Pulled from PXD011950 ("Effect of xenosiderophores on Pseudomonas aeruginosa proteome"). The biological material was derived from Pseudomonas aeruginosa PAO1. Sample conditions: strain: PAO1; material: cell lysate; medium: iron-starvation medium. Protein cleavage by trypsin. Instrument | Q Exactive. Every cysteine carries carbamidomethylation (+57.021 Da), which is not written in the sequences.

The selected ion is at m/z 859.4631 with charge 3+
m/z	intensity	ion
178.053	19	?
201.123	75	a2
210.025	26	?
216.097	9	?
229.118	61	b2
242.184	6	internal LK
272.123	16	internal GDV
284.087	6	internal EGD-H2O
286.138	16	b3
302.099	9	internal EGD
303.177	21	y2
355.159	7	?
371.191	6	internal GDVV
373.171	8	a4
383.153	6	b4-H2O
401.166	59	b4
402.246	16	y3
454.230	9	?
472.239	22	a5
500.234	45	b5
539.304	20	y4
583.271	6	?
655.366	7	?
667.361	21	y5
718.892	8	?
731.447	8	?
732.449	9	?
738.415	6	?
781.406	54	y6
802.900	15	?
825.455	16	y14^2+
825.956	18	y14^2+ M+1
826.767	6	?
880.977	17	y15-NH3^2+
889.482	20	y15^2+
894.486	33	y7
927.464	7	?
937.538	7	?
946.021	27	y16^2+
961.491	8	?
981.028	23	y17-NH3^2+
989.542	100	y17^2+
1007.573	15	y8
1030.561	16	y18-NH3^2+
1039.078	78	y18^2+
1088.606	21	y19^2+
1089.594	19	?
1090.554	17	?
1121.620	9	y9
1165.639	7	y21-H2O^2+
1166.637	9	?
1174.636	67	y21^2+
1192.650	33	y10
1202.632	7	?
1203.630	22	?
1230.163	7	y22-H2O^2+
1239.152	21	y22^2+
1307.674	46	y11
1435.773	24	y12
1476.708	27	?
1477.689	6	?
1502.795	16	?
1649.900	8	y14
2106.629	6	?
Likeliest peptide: VEGDVVSLQTLKDANLINQHVQR
P(correct): 0.99
PTMs: none; Molecular formula: C110H186N34O37; Monoisotopic mass: 2575.3718 Da; Precursor error: -1.7 ppm; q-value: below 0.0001; Source protein: Large ribosomal subunit protein uL15 (rplO, Q9HWF4); Protein positions: 85-107; Precursor neutral mass: 2575.367 Da